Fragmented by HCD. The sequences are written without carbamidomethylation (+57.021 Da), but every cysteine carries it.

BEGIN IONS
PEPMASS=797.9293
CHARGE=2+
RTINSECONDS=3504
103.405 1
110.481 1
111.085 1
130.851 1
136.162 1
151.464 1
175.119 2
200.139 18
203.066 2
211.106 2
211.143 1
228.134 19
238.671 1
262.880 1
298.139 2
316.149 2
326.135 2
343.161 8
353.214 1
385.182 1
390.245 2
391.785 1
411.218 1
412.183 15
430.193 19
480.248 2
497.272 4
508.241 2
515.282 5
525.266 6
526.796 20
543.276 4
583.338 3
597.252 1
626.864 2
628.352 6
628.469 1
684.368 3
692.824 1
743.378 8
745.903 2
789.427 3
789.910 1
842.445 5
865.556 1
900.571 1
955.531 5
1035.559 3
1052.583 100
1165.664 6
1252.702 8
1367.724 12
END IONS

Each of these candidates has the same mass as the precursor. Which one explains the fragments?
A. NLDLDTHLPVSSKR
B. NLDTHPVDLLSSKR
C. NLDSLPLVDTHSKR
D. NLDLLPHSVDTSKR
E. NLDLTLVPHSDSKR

C, peptide NLDSLPLVDTHSKR. The b and y ion matches total 8 for A, 8 for B, 17 for C, 8 for D and 8 for E.

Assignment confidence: 99%
Assigned peaks: 175.12: y1, 200.14: a2, 203.07: int DS, 211.11: b2-NH3, 211.14: int LP, 228.13: b2, 298.14: int LDS-H2O, 316.15: int LDS, 326.14: b3-NH3, 343.16: b3, 390.25: y3, 412.18: b4-H2O, 430.19: b4, 515.28: a5, 525.27: b5-H2O, 526.80: y9^2, 543.28: b5, 583.34: y10^2, 628.35: y5, 684.37: y12^2, 743.38: y6, 842.45: y7, 955.53: y8, 1035.56: y9-NH3, 1052.58: y9, 1165.66: y10, 1252.70: y11, 1367.72: y12